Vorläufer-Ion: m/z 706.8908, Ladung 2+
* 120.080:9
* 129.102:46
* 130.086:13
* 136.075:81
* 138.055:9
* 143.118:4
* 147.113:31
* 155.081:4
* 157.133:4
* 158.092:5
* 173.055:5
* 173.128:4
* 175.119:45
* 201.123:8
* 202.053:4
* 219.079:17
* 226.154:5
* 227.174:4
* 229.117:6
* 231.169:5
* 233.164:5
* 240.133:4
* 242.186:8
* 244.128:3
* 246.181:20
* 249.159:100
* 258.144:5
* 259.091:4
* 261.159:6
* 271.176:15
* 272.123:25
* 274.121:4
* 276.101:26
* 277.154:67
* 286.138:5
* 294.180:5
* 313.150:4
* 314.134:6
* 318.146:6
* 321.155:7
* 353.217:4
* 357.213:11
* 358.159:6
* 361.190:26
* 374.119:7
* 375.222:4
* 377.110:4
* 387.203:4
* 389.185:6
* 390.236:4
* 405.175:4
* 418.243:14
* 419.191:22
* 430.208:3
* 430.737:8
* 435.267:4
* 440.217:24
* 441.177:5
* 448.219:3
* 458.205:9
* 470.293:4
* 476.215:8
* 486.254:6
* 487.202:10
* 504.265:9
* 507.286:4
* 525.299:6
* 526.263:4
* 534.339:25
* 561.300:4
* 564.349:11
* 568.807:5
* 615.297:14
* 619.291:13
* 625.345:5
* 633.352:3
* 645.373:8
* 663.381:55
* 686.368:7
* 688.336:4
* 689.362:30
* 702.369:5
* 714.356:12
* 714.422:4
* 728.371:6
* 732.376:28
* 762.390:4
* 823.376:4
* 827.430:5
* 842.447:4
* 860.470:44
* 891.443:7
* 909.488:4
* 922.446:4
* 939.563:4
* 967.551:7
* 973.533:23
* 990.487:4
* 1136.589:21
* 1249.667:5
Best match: YLYIKLDEEVK
Reliability: near certain, 99%
Elemental formula: C67H105N13O20
Share of listed intensity explained: 50%
Bonds covered: 9 of 10
Organism: Homo sapiens
Residues whose order the peaks leave open: Y1-L2
Explained peaks:
- a2, 249.159
- imm. Y, 136.075
- b2, 277.154
- b5-H2O, 663.381
- y1-H2O, 129.102
- y7, 860.470
- y1, 147.113
- y6, 732.376
- b3, 440.217
- y2, 246.181
- y5, 619.291
- y1-NH3, 130.086
- y3-H2O, 357.213
- int LDEE, 487.202
- y4, 504.265
- int IK, 242.186
- y7++, 430.737
- int LD-CO, 201.123
- int DEE, 374.119
- y4-H2O, 486.254
- int LD, 229.117
- int LDE, 358.159
- y9++, 568.807
- y3, 375.222
- int EE, 259.091
- int IKLD, 470.293
- int LYI, 390.236

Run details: The sample analysed here came from Homo sapiens. Recorded for this sample: clinical group: histologically normal; time: fetal; material: liver; extract: basic reversed-phase peptide fractionation; method: basic reversed-phase fractionation, LTQ Orbitrap Elite; fraction: 31. Digested with trypsin. Fragmentation technique: HCD.